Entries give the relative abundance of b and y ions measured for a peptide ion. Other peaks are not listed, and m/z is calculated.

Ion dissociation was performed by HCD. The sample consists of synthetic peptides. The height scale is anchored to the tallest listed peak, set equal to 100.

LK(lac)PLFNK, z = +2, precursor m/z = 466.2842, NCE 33
<pre>
147.1128; I=29 y1
261.1557; I=33 y2
261.1577; I=33 y4^2
314.2074; I=27 b2
408.2242; I=43 y3
409.7422; I=3 y6^2
411.2602; I=5 b3
521.3082; I=12 y4
618.3610; I=100 y5
818.4771; I=5 y6
</pre>

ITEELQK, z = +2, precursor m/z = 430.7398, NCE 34
<pre>
147.1128; I=100 y1
215.1390; I=48 b2
259.1526; I=8 y4^2
275.1714; I=21 y2
388.2554; I=26 y3
473.2242; I=15 b4
517.2980; I=21 y4
646.3406; I=40 y5
747.3883; I=61 y6
</pre>

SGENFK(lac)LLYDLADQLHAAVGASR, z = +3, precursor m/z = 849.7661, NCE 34
<pre>
145.0608; I=13 b2
175.1190; I=100 y1
390.2096; I=27 y4
560.3151; I=27 y6
631.3522; I=55 y7
654.8546; I=32 y13^2
712.3588; I=20 b12^2
712.3680; I=20 y14^2
768.4111; I=58 y8
881.4952; I=23 y9
906.9838; I=16 y17^2
1009.5538; I=21 y10
1124.5623; I=33 b9
1124.5807; I=33 y11
</pre>

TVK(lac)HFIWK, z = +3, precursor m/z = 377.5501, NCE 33
<pre>
147.1128; I=63 y1
201.1234; I=21 b2
333.1921; I=100 y2
365.7054; I=21 y5^2
401.2395; I=8 b3
446.2762; I=32 y3
465.7634; I=17 y6^2
593.3446; I=34 y4
685.3668; I=6 b5
730.4035; I=36 y5
</pre>

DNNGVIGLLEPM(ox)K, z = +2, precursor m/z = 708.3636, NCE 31
<pre>
147.1128; I=31 y1
230.0771; I=26 b2
294.1482; I=8 y2
344.1201; I=4 b3
391.2010; I=100 y3
401.1415; I=38 b4
402.2202; I=2 y7^2
458.7622; I=2 y8^2
500.2100; I=10 b5
508.2964; I=2 y9^2
520.2436; I=12 y4
613.2940; I=2 b6
633.3276; I=15 y5
650.8501; I=3 y12^2
670.3155; I=4 b7
746.4117; I=7 y6
803.4332; I=40 y7
916.5172; I=37 y8
1015.5856; I=4 y9
1025.5262; I=1 b10
1072.6071; I=2 y10
1186.6500; I=3 y11
</pre>

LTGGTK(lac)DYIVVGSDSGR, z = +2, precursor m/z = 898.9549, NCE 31
<pre>
175.1190; I=27 y1
215.1390; I=13 b2
232.1404; I=6 y2
319.1725; I=36 y3
329.1819; I=5 b4
430.2296; I=2 b5
434.1994; I=7 y4
445.2405; I=3 y9^2
521.2314; I=15 y5
578.2529; I=100 y6
630.3457; I=8 b6
677.3213; I=82 y7
684.3437; I=9 y12^2
745.3727; I=6 b7
763.3783; I=1 y14^2
776.3897; I=97 y8
783.3883; I=5 b15^2
842.4128; I=2 y16^2
889.4738; I=58 y9
908.4360; I=13 b8
1021.5201; I=4 b9
1052.5371; I=39 y10
1120.5885; I=1 b10
1167.5641; I=54 y11
1219.6569; I=1 b11
1276.6783; I=1 b12
1367.6802; I=17 y12
1468.7278; I=4 y13
1478.7373; I=1 b14
1525.7493; I=2 y14
1565.7693; I=1 b15
1582.7708; I=12 y15
1683.8184; I=2 y16
</pre>

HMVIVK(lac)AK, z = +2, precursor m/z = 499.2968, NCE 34
<pre>
147.1128; I=16 y1
218.1499; I=12 y2
269.1067; I=2 b2
418.2660; I=48 y3
517.3344; I=61 y4
630.4185; I=100 y5
729.4869; I=37 y6
</pre>

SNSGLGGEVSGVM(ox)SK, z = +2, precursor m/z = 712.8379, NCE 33
<pre>
147.1128; I=26 y1
202.0822; I=46 b2
234.1448; I=20 y2
289.1143; I=8 b3
346.1357; I=13 b4
381.1802; I=32 y3
480.2487; I=9 y4
537.2701; I=18 y5
624.3021; I=43 y6
723.3705; I=31 y7
852.4131; I=6 y8
909.4346; I=26 y9
966.4561; I=100 y10
1079.5402; I=11 y11
1136.5616; I=17 y12
1223.5936; I=13 y13
</pre>

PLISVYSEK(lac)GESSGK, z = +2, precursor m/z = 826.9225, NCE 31
<pre>
147.1128; I=15 y1
204.1343; I=6 y2
211.1441; I=100 b2
291.1663; I=6 y3
324.2282; I=24 b3
378.1983; I=14 y4
411.2602; I=19 b4
507.2409; I=5 y5
510.3286; I=13 b5
545.2950; I=3 b9^2
564.2624; I=37 y6
673.3920; I=3 b6
764.3785; I=17 y7
893.4211; I=10 y8
980.4531; I=33 y9
1143.5165; I=47 y10
1242.5848; I=12 y11
1275.6467; I=2 b11
1329.6168; I=35 y12
1442.7009; I=19 y13
1555.7850; I=2 y14
</pre>

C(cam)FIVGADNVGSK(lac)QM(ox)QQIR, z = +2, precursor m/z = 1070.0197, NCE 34
<pre>
175.1190; I=87 y1
288.2030; I=36 y2
416.2616; I=26 y3
544.3202; I=17 y4
577.2803; I=16 b5
691.3556; I=25 y5
819.4141; I=17 y6
982.9639; I=20 b17^2
1106.5623; I=18 y8
1163.5837; I=100 y9
1262.6521; I=17 y10
1376.6951; I=23 y11
1491.7220; I=15 y12
</pre>

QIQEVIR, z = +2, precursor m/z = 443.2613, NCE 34
<pre>
175.1190; I=48 y1
242.1499; I=6 b2
288.2030; I=26 y2
322.6899; I=1 y5^2
387.2714; I=34 y3
516.3140; I=50 y4
644.3726; I=100 y5
757.4567; I=9 y6
</pre>